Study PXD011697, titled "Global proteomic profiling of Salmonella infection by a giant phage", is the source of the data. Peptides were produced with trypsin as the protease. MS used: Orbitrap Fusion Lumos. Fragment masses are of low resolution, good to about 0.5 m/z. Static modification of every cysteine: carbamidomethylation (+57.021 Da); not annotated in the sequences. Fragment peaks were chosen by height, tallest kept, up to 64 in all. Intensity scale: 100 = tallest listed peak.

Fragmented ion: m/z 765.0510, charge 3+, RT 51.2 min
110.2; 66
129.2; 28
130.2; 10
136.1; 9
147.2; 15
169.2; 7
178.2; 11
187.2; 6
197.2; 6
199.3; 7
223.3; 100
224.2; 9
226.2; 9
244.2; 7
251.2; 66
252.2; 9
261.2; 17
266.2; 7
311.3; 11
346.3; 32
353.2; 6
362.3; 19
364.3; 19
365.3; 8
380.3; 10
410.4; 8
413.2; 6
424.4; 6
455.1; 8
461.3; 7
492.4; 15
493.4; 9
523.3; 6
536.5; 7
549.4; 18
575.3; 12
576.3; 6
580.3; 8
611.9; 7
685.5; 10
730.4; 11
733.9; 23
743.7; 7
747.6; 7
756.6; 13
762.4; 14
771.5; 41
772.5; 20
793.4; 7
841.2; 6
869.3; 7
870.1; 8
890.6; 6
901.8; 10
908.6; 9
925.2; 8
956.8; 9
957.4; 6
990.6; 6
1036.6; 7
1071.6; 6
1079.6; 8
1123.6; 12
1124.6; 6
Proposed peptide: HIIQGPM(+15.99)YDVSGAHPVNVTNK
Est. probability: 99%
Mods: oxidation on M7; Formula: C100H157N29O31S; Calculated monoisotopic mass: 2292.1321 Da; Precursor error: -0.4 ppm; Matched intensity: 66%; Precursor neutral mass: 2292.131 Da; Order taken from the database: H1-I2, P6-M7, Y8-D9, G12-A13, P15-V16
What each peak is: a2 223.3, Imm-H 110.2, b2 251.2, y7 771.5, b3-18 or y10^3+ 346.3, y1-18 129.2, y7 isotope 772.5, y3 362.3, b3 364.3, b5 549.4, y2 261.2, b4 492.4, y1 147.2, y11 1123.6, y5 575.3, y17^2+ 901.8, y8 908.6, Imm-Y 136.1, y8^2+ 455.1, y12^2+ 611.9, y2-17 244.2, y4 461.3, b7 793.4, b9^2+ 536.5, y10 1036.6, b9 1071.6, y8-18 890.6, y11 isotope 1124.6